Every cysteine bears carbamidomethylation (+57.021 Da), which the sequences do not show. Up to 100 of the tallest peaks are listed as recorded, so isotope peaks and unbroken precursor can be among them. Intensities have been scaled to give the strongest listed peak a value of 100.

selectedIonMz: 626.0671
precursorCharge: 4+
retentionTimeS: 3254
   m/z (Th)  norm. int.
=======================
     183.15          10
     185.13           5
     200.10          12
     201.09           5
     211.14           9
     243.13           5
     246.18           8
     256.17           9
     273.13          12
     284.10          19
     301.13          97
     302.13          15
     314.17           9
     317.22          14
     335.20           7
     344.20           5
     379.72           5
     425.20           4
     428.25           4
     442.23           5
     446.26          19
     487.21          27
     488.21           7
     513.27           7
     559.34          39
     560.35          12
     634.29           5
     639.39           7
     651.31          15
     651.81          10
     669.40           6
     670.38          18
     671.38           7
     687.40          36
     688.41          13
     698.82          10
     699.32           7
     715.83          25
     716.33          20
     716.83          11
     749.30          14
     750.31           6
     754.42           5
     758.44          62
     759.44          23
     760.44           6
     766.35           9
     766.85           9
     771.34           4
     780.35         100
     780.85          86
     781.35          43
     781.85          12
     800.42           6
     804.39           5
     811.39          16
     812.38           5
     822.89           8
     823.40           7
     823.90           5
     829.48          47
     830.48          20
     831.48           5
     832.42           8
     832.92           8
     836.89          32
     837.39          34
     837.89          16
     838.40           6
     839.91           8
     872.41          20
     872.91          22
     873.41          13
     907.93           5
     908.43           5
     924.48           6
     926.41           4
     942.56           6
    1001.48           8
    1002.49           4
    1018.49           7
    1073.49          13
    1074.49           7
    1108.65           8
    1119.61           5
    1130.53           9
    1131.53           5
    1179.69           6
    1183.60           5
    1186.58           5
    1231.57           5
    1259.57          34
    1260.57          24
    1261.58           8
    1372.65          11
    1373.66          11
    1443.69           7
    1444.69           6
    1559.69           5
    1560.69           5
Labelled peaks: 246.18 [y2 +VK], 317.22 [y3 +A], 446.26 [y4 +E], 559.34 [y5 +L], 687.40 [y6 +Q], 344.20 [y6(2+)], 758.44 [y7 +A], 379.72 [y7(2+)], 829.48 [y8 +A], 942.56 [y9 +L], 301.13 [b2 +YH], 487.21 [b3 +W], 749.30 [b5 +FD], 1018.49 [b7 +IR], 1186.58 [b9 +PA], 651.31 [b10(2+) +D], 715.83 [b11(2+) +E], 1559.69 [b12 +E], 780.35 [b12(2+)], 836.89 [b13(2+) +L], 872.41 [b14(2+) +A], 907.93 [b15(2+) +A], 428.25 [y4-H2O], 669.40 [y6-H2O], 670.38 [y6-NH3], 335.20 [y6-H2O(2+)], 771.34 [b12-H2O(2+)], 273.13 [a2], 185.13 [int. LA], 200.10 [int. AQ], 201.09 [int. EA], 243.13 [int. EL], 314.17 [int. ELA], 442.23 [int. AQLE], 302.13 [b2+i], 488.21 [b3+i], 560.35 [y5+i], 651.81 [b10(2+)+i], 671.38 [y6-NH3+i], 688.41 [y6+i], 716.33 [b11(2+)+i], 716.83 [b11(2+)+2i], 750.31 [b5+i], 759.44 [y7+i], 760.44 [y7+2i], 780.85 [b12(2+)+i], 781.35 [b12(2+)+2i], 781.85 [b12(2+)+3i], 830.48 [y8+i], 831.48 [y8+2i], 837.39 [b13(2+)+i], 837.89 [b13(2+)+2i], 838.40 [b13(2+)+3i], 872.91 [b14(2+)+i], 873.41 [b14(2+)+2i], 908.43 [b15(2+)+i], 1560.69 [b12+i]
Call: YHWFDIRPADEELAAQLEAVK
Match probability: 0.99
Other candidates: -
Modified residues: none; Mass error: +0.2 ppm; Explained intensity: 74%; Cleavages seen: 15 of 20; From protein: DNA-directed RNA polymerase subunit beta (rpoB, Q0K606); Location: 1014-1034; Taxon: Cupriavidus necator; Precursor neutral mass: 2500.239 Da; Order not shown by the fragments: Y1-H2, F4-D5, I6-R7, P8-A9, V20-K21
Likely co-fragmented peptide: AALLAEQAGADLITLHLR/3 at m/z 626.03, with 256.17 [b3], 639.39 [y5], 1108.65 [y10], 1179.69 [y11]

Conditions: Source species: Cupriavidus necator H16. Conditions of this sample: strain: H16 (DSM 428); genome: GCA_000009285.2; material: whole cells; setting: chemostat steady state; medium: minimal medium, ammonium limitation (fructose carbon source); dilution rate: 0.20 per hour. The proteins underwent trypsin digestion. How were the spectra acquired? On Q Exactive HF, using HCD.